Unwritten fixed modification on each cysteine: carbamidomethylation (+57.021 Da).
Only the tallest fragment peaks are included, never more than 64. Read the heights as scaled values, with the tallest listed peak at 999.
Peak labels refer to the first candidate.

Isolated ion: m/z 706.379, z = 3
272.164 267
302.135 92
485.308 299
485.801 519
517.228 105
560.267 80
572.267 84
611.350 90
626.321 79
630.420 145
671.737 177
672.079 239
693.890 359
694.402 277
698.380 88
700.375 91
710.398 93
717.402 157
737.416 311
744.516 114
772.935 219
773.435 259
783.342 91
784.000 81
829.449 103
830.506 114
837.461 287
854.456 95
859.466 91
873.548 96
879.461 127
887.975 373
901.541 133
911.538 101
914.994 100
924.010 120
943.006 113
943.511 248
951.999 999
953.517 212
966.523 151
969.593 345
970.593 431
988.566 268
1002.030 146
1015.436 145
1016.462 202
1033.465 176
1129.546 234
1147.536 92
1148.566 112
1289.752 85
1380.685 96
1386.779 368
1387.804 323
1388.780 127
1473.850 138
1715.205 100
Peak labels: b3+ (272.164); int. ATE (302.135); b7-H2O+ (626.321); y12++ (693.890); precursor-H2O+++ (700.375); y5+ (717.402); y13++ (737.416); y14++ (772.935); y14++ 13C (773.435); y6+ (830.506); y15++ (837.461); y16-NH3++ (879.461); y16++ (887.975); y7+ (901.541); y17-NH3++ (914.994); y18-H2O++ (943.006); y18-NH3++ (943.511); y18++ (951.999); y8+ (988.566); y11+ (1289.752); y12+ (1386.779)
Putative IDs:
1. TIGATEASPTSLSALLDRWK (high, 99%)
Matched intensity: 45% | Bond coverage: 12 of 19 | From protein: Uncharacterized protein (MXAN_7136, Q1CWH4) | Location: 144-163 | Taxon: Myxococcus xanthus

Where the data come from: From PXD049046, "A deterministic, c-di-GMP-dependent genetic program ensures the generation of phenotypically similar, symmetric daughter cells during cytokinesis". Sample species: Myxococcus xanthus. Proteins were cut into peptides with trypsin. Mass spectrometer Orbitrap Exploris 480, fragmentation HCD.